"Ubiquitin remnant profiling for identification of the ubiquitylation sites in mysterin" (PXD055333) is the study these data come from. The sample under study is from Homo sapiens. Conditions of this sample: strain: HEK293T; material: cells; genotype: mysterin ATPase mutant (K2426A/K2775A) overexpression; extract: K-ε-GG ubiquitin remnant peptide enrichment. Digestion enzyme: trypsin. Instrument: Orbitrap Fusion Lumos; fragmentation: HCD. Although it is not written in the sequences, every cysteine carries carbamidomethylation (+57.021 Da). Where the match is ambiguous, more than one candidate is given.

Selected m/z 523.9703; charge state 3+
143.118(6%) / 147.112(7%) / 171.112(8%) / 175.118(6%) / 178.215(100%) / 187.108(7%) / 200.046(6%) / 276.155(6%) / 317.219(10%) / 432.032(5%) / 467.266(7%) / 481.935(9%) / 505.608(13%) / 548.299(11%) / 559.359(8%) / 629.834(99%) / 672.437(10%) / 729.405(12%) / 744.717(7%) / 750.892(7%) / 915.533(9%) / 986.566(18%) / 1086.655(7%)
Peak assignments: 147.112 [y1 +K]; 317.219 [y3 +GL]; 559.359 [y4 +K[GG]]; 672.437 [y5 +L]; 915.533 [y7 +DQ]; 986.566 [y8 +A]; 171.112 [b2 +LG]; 467.266 [b5-H2O]; 143.118 [a2]
Candidates:
* LGQSVVADQLK[GG]GLK 99%
PTMs: a diglycine remnant of ubiquitin on K11
Theoretical neutral mass: 1568.8886 Da
Share of listed intensity explained: 22%
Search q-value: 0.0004
From protein: Adenylate cyclase type 9 (ADCY9, O60503)
Protein positions: 554-567
Species: Homo sapiens
Measured neutral mass: 1568.889 Da